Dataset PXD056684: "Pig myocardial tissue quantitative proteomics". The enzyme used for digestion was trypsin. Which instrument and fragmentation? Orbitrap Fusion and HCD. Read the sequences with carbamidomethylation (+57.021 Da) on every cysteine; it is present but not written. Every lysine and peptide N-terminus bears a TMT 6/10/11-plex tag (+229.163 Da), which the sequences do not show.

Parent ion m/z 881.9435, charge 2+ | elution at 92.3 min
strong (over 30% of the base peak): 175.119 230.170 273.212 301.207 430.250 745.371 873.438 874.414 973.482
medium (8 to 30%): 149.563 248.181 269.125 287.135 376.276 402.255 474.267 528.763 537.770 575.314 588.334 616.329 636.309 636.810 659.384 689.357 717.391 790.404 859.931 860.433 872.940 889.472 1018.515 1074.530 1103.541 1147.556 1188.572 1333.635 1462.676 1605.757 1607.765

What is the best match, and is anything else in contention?
- AEWEEVTNTAVER - 99%

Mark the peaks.
175.12 y(1)+, 474.27 y(4)+, 575.31 y(5)+, 689.36 y(6)+, 790.40 y(7)+, 889.47 y(8)+, 1018.52 y(9)+, 1147.56 y(10)+, 1333.64 y(11)+, 1462.68 y(12)+, 301.21 b(1)+, 430.25 b(2)+, 616.33 b(3)+, 745.37 b(4)+, 874.41 b(5)+, 973.48 b(6)+, 1074.53 b(7)+, 1188.57 b(8)+, 287.14 y(2)-NH3+, 273.21 a(1)+, 402.26 a(2)+, 588.33 a(3)+, 872.94 precursor-H2O++, 873.44 precursor-NH3++, 230.17 tag ion

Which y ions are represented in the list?
y1, y4, y5, y6, y7, y8, y9, y10, y11 and y12.

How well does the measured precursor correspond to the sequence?
m/z (calc) = 881.9441; error = -0.7 ppm.

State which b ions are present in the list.
b1, b2, b3, b4, b5, b6, b7 and b8.

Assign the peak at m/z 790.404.
At m/z 790.404: y(7)+, corresponding to the last 7 residues (TNTAVER), charge 1+.